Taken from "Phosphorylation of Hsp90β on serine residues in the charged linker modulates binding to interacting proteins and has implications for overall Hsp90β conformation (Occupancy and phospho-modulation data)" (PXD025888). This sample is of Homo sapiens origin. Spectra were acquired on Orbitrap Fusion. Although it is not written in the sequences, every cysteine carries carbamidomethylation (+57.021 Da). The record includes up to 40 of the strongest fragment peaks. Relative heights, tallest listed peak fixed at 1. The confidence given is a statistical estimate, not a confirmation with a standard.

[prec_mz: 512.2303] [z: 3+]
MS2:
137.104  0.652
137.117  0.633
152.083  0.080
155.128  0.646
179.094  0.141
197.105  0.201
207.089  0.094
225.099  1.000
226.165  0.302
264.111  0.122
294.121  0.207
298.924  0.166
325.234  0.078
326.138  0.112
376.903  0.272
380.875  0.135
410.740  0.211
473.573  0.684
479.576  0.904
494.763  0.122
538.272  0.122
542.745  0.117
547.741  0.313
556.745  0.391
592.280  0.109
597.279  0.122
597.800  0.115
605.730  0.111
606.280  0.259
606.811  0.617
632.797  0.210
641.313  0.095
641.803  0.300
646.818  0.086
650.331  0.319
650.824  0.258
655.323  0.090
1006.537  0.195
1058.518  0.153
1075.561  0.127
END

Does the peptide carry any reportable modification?
Yes. The peptide carries the following: phosphorylation on S4, a heavy SILAC label on R8 and a heavy SILAC label on K13.

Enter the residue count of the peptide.
13 residues long.

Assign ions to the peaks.
155.128 = y1, 226.165 = y2, 325.234 = y3, 410.740 = y7^2+, 1006.537 = y9, 225.099 = b2, 605.730 = b10^2+, 137.117 = y1-H2O, 494.763 = y9-H2O^2+, 1075.561 = y10-H3PO4, 606.811 = y11-H3PO4^2+, 650.331 = y12-H3PO4^2+, 207.089 = b2-H2O, 556.745 = b10-H3PO4^2+, 606.280 = b11-H3PO4^2+, 641.803 = b12-H3PO4^2+, 197.105 = a2, 479.576 = prec-H3PO4^3+, 650.824 = y12-H3PO4^2+ 13C

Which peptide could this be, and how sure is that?
HSHS[Phospho]GEER[Label:13C(6)15N(4)]AEVAK[Label:13C(6)15N(2)] 0.99

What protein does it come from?
Cyclin-dependent kinase 13 (CDK13, Q14004), residues 235 to 247.